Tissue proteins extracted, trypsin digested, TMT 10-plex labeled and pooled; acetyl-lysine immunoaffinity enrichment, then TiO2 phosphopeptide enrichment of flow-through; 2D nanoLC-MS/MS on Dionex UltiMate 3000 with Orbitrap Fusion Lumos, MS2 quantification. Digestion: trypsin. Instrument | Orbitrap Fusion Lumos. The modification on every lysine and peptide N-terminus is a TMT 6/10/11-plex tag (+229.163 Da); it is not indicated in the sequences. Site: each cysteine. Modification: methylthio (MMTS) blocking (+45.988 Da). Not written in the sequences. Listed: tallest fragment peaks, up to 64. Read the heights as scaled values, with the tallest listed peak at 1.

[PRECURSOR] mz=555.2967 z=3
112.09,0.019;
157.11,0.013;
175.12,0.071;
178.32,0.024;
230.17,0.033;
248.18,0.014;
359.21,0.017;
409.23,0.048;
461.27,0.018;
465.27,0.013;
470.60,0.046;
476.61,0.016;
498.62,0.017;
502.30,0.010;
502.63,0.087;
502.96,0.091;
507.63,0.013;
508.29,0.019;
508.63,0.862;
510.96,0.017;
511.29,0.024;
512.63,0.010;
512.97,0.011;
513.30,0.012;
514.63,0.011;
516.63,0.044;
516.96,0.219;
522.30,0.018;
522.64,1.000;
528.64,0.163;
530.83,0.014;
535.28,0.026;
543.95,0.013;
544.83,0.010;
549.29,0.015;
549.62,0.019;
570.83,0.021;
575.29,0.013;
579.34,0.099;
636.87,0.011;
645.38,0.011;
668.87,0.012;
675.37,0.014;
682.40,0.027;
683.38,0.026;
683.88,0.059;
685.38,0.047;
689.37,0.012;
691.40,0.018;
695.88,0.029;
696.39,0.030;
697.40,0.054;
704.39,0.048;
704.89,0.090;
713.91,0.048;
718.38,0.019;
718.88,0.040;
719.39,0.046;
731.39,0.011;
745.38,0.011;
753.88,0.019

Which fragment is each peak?
175.12 (y1 +R), 409.23 (y3 +PH), 359.21 (b1 +E), 575.29 (b3 +SE), 731.39 (b4 +R), 544.83 (b5 2+ +K), 745.38 (b8 2+ +S(ph)PH), 157.11 (y1-H2O), 579.34 (b6-H3PO4 2+), 522.64 (prec-H3PO4 3+), 549.29 (prec-H2O 3+), 549.62 (prec-NH3 3+), 112.09 (imm R-NH3), 230.17 (cleaved tag)

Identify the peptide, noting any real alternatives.
ESERKS(ph)PHR, probability 0.95

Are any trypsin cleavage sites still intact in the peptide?
2, after R4 and K5.